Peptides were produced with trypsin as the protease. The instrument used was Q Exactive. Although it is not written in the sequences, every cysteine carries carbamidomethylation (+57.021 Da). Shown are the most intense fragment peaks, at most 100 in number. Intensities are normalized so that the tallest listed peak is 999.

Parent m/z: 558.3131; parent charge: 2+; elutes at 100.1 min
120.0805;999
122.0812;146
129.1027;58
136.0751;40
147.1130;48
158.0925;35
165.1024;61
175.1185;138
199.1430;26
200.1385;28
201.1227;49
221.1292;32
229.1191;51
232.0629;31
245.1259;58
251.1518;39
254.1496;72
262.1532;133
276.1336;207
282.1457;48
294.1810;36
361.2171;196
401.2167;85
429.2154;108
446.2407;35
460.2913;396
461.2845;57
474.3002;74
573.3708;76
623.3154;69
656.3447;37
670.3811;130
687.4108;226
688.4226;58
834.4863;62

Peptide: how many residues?
It contains 10 residues.

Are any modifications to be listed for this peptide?
Yes, the peptide carries cyclisation to pyroglutamate on the N-terminus.

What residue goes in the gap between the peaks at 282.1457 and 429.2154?
Gap: 147.0697 | Match: phenylalanine (F) | Residue mass: 147.0684

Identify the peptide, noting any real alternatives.
[Gln->pyro-Glu]-QGIFQVVVSR
Confidence: high

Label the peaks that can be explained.
120.0805 imm(F), 158.0925 y1-NH3, 175.1185 y1, 199.1430 internal VV, 245.1259 y2-NH3, 254.1496 a3, 262.1532 y2, 276.1336 internal FQ, 282.1457 b3, 361.2171 y3, 401.2167 a4, 429.2154 b4, 446.2407 internal GIFQ, 460.2913 y4, 656.3447 b6, 670.3811 y6-NH3, 687.4108 y6, 834.4863 y7

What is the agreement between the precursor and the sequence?
By calculation the m/z is 558.3140, which means an error of -1.7 ppm.

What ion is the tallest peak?
Identity of m/z 120.0805: imm(F) - the immonium ion of phenylalanine.

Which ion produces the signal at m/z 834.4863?
The m/z 834.4863 peak is y7, meaning the last 7 residues (FQVVVSR), charge 1+.

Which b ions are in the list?
b3, b4 and b6.